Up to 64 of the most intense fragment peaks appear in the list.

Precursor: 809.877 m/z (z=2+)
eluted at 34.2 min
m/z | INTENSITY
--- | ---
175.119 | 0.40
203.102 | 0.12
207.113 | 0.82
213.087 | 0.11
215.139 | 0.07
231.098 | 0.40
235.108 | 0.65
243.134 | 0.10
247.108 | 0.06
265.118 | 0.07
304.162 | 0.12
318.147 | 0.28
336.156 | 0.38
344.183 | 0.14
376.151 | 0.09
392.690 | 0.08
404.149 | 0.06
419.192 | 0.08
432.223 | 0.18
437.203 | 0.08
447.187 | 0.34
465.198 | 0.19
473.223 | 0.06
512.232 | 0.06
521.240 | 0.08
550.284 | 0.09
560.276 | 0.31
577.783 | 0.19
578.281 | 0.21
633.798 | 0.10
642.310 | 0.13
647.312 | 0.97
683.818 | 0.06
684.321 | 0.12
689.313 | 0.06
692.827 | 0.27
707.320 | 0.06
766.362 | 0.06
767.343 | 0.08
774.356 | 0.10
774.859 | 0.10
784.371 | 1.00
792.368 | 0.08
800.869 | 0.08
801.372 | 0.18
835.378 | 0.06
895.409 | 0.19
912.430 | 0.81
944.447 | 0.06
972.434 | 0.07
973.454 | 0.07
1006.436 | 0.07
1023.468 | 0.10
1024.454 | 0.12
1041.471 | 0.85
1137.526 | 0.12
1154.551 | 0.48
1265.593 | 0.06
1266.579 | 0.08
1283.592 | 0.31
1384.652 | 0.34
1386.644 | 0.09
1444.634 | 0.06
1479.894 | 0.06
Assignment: AYTELEQHSQQER (0.99)
PTMs: none; Calculated monoisotopic mass: 1617.7383 Da; Cleavages seen: 12 of 12; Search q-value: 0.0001; Neutral mass: 1617.739 Da; Order taken from the database: none
Assignments:
- 175.12: y1
- 203.10: internal TE-CO
- 207.11: a2
- 213.09: internal TE-H2O
- 215.14: internal EL-CO
- 231.10: internal TE
- 235.11: b2
- 243.13: internal EL
- 247.11: internal YT-H2O
- 265.12: internal YT
- 304.16: y2
- 318.15: b3-H2O
- 336.16: b3
- 344.18: internal TEL
- 392.69: y6²⁺
- 432.22: y3
- 437.20: a4
- 447.19: b4-H2O
- 465.20: b4
- 473.22: internal TELE
- 512.23: y8-H2O²⁺
- 521.24: y8²⁺
- 550.28: a5
- 560.28: y4
- 577.78: y9²⁺
- 578.28: b5
- 642.31: y10²⁺
- 647.31: y5
- 683.82: y11-H2O²⁺
- 684.32: y11-NH3²⁺
- 689.31: b6-H2O
- 692.83: y11²⁺
- 707.32: b6
- 766.36: y6-H2O
- 767.34: y6-NH3
- 774.36: y12²⁺
- 774.86: y12²⁺+i
- 784.37: y6
- 800.87: precursor-H2O²⁺
- 801.37: precursor-NH3²⁺
- 835.38: b7
- 895.41: y7-NH3
- 912.43: y7
- 944.45: a8
- 972.43: b8
- 1023.47: y8-H2O
- 1024.45: y8-NH3
- 1041.47: y8
- 1137.53: y9-NH3
- 1154.55: y9
- 1265.59: y10-H2O
- 1266.58: y10-NH3
- 1283.59: y10
- 1384.65: y11
- 1444.63: b12

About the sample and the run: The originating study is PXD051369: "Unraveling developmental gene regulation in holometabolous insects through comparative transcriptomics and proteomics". Taxonomy: Bombyx mori. Sample details: material: whole animal; time: egg, freshly laid (white); stage: egg. The peptides come from proteins digested with trypsin. Instrument: Orbitrap Exploris 480; fragmentation: HCD.